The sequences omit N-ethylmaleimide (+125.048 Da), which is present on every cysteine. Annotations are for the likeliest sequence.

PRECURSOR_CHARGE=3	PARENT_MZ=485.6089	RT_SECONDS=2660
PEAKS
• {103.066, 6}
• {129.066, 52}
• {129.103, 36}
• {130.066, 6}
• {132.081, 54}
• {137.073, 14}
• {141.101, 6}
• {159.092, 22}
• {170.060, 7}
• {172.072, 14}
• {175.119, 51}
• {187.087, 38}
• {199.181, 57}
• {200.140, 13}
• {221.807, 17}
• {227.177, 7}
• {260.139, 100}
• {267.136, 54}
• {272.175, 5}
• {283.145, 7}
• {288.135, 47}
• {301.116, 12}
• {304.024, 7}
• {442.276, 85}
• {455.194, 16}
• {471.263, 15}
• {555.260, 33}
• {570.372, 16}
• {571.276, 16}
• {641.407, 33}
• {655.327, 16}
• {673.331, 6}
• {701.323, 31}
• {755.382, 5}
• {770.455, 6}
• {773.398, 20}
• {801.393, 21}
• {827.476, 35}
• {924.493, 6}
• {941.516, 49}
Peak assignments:
159.092	imm(W)
172.072	NG internal
175.119	y(1)
199.181	LI-CO internal
200.140	AK internal
227.177	LI internal
260.139	a(2)
288.135	b(2)
301.116	NGE internal
442.276	y(4)
471.263	y(9)++
570.372	y(5)
641.407	y(6)
770.455	y(7)
827.476	y(8)
924.493	y(9)-NH3
941.516	y(9)
Leading candidate: TWLINGEAKPGLR
Est. probability: 99%
Could also be: none
Modified residues: none
Molecular formula: C66H107N19O18
Theoretical neutral mass: 1453.8041 Da
Precursor mass error: +0.5 ppm
Intensity explained: 54%
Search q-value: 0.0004
Taxon: Escherichia coli
Neutral mass: 1453.805 Da
Residues the ladder does not order: T1-W2, P10-L12

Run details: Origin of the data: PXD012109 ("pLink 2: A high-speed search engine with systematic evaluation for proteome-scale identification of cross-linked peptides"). Derived from Escherichia coli. Conditions of this sample: material: periplasmic proteins; medium: M9 medium; mixed: unlabeled and 15N-labeled cells; fraction: 7. Digest: trypsin. Note that the data were acquired on Q Exactive with HCD fragmentation.